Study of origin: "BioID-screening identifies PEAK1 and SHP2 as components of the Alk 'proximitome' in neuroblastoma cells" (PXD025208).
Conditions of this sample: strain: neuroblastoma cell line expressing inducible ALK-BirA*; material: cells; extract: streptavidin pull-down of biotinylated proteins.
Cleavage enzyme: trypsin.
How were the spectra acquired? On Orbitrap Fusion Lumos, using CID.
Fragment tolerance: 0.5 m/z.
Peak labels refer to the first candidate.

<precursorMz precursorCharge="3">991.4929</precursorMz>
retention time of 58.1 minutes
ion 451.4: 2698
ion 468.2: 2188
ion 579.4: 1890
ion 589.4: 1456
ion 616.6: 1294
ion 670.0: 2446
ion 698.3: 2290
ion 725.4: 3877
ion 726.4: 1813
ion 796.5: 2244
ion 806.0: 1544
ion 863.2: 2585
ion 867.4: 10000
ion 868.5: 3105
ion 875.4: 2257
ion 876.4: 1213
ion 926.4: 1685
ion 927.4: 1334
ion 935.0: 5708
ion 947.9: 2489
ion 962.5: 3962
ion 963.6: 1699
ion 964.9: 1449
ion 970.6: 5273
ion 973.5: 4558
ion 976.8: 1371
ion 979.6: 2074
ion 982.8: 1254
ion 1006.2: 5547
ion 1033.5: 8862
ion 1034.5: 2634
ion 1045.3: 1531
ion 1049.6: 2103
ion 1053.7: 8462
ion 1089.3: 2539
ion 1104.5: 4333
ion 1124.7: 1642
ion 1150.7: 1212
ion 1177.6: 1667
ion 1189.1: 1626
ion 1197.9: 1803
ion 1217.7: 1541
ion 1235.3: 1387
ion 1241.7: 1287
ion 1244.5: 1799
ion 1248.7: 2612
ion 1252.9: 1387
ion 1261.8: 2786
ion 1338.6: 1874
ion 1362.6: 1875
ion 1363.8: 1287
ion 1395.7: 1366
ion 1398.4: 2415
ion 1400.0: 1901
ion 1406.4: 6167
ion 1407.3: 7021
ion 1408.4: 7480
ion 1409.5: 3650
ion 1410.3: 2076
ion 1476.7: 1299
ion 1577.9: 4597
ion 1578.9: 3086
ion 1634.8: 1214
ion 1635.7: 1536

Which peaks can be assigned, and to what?
451.4: y1, 579.4: y3, 726.4: y4, 875.4: y5, 962.5: y6, 1033.5: y7, 1104.5: y8, 1241.7: y9, 1338.6: y10, 670.0: y10++, 1395.7: y11, 698.3: y11++, 806.0: y13++, 863.2: y14++, 947.9: y16++, 1053.7: y18++, 1089.3: y19++, 1124.7: y20++, 468.2: b1, 725.4: b3, 796.5: b4, 867.4: b5, 1177.6: b8, 1248.7: b9, 1362.6: b10, 1476.7: b11, 1577.9: b12, 1634.8: b13, 935.0: b15++, 970.6: b16++, 1006.2: b17++, 1049.6: b18++, 1197.9: b20++, 1261.8: b22++, 868.5: b5 iso1, 876.4: y5 iso1, 963.6: y6 iso1, 1034.5: y7 iso1, 1363.8: b10 iso1, 1578.9: b12 iso1, 1635.7: b13 iso1

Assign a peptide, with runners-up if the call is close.
- (tmtpro)-YQEAAPNVANNTGPHAASC(mmts)FGAK(tmtpro), probability 99%